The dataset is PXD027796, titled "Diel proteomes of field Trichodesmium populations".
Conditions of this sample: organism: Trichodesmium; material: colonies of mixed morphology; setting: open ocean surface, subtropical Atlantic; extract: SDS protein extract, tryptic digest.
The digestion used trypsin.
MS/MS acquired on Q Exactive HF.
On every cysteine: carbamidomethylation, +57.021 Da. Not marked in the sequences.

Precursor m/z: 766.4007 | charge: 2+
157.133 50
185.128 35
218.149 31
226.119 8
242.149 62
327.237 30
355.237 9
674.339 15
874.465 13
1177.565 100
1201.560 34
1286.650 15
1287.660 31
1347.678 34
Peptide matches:
1) ALGISTDTYVTGLAK + a sodium ion in place of a proton (+21.982 Da) (site open), about even
Observed mass: 1530.787 Da
Labelled peaks:
218.149 → y2
1177.565 → y11
1347.678 → y13
674.339 → y13++
185.128 → b2
242.149 → b3
355.237 → b4
1201.560 → b12
157.133 → a2
327.237 → a4